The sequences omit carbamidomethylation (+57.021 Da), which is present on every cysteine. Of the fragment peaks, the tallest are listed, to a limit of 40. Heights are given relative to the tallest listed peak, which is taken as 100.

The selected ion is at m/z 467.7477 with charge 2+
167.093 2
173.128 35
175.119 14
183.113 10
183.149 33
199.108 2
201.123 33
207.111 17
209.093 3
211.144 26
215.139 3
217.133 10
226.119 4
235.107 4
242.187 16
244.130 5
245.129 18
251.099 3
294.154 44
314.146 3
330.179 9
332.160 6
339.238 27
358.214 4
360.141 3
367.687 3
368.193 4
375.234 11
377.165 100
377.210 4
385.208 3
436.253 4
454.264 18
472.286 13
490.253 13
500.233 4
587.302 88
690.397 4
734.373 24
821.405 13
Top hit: ISFPIKDD
Reliability: almost certain
Mods: none
Calculated mass: 933.4807 Da
Error: +0.1 ppm
Matched intensity: 88%
Bond coverage: 5 of 7
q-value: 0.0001
Protein match: Putative 2C-like protein phosphatase (PA4673.14, C6JW52)
Protein positions: 358-365
Observed mass: 933.481 Da
Fragment annotation:
- a2, 173.128
- b2-18, 183.113
- internal PI-28, 183.149
- b2, 201.123
- internal SF-28, 207.111
- internal PI, 211.144
- internal FP-28, 217.133
- internal SF, 235.107
- internal IK, 242.187
- internal KD, 244.130
- internal FP, 245.129
- y5^2+, 294.154
- internal SFP-18, 314.146
- b3-18, 330.179
- internal SFP, 332.160
- internal PIK, 339.238
- internal FPI, 358.214
- y3-17, 360.141
- y6^2+, 367.687
- y3, 377.165
- internal PIKD, 454.264
- y4, 490.253
- y5, 587.302
- y6, 734.373
- y7, 821.405

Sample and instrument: The sample was sourced from Pseudomonas aeruginosa PAO1. Sample conditions: material: cells; medium: M9 minimal medium; time: 16 h (mid-log phase). The enzyme used for digestion was trypsin. For these measurements the instrument was Q Exactive.